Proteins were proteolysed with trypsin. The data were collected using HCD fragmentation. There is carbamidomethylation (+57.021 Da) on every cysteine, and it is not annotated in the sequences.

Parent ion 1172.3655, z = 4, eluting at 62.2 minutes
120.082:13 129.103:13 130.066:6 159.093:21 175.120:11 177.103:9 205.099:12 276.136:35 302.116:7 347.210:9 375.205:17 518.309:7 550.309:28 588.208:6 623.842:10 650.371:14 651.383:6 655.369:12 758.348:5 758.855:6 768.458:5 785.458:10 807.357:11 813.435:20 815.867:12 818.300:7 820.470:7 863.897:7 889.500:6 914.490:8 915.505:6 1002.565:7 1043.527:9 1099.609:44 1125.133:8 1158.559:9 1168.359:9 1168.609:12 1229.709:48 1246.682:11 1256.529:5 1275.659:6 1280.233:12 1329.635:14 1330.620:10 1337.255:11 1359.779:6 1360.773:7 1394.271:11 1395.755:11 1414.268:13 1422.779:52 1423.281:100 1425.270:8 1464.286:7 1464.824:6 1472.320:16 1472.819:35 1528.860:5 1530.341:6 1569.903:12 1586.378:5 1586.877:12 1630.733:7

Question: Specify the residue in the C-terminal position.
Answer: Arginine, R.

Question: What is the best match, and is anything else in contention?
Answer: GFAVKFYTEDGNWDLVGNNTPIFFIRDPILFPSFIHSQKR (prob. 0.99)

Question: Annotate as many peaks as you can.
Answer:
* 1423.281 = y24++ iso1
* 1422.779 = y24++
* 1229.709 = y20++
* 1099.609 = y9
* 1472.819 = y25++ iso1
* 276.136 = b3
* 550.309 = y9++
* 159.093 = imm(W)
* 813.435 = b7
* 375.205 = b4
* 1472.320 = y25++
* 650.371 = b6
* 1329.635 = b12
* 1414.268 = y24-NH3++
* 120.082 = imm(F)
* 205.099 = b2
* 1280.233 = y21++
* 1569.903 = y13
* 655.369 = y5
* 815.867 = b14++
* 1586.877 = y27++ iso1
* 1246.682 = y10
* 1337.255 = y22++
* 807.357 = b14-NH3++
* 175.120 = y1
* 1394.271 = y23++
* 785.458 = y13++
* 623.842 = y10++
* 1158.559 = b10
* 1043.527 = b9
* 347.210 = a4
* 177.103 = a2
* 914.490 = b8
* 302.116 = WD internal
* 1360.773 = y11 iso1
* 1630.733 = b14
* 1002.565 = y8
* 518.309 = y4
* 863.897 = b15-NH3++
* 1359.779 = y11
* 758.855 = b13++ iso1
* 768.458 = y6
* 1586.378 = y27++
* 758.348 = b13++
* 1528.860 = y26++

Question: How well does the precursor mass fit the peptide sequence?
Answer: Against the calculated m/z of 1172.3538, the error is +10.0 ppm.